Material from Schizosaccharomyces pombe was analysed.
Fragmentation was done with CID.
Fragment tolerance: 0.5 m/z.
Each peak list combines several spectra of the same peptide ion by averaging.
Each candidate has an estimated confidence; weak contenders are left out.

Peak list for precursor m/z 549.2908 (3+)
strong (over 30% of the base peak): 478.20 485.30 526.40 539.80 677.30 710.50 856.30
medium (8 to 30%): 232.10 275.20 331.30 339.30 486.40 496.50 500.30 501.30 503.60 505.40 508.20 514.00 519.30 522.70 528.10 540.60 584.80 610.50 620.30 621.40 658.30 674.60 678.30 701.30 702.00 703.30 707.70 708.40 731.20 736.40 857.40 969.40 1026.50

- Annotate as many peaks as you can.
  485.30  b9²⁺
677.30  y7
856.30  b8
478.20  y4
526.40  b5
710.50  y14²⁺
514.00  b10²⁺
658.30  b13²⁺
331.30  y3
620.30  y6
339.30  y7²⁺
678.30  y7 M+1
584.80  b12²⁺
707.70  b14²⁺
736.40  b15²⁺
232.10  y2
275.20  y5²⁺
969.40  b9
1026.50  b10
701.30  y14-H2O²⁺
610.50  y12²⁺
508.20  b5-H2O or y10-H2O²⁺
621.40  y6 M+1
857.40  b8 M+1

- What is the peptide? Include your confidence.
  * ILAEVSENLGAAM[Oxidation]VGR - very strong, 99%

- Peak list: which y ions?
  y2, y3, y4, y5, y6, y7, y12 and y14.

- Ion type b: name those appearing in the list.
  b5, b8, b9, b10, b12, b13, b14 and b15.

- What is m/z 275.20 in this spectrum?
  m/z 275.20: y5²⁺, the last 5 residues (AMVGR), charge 2+.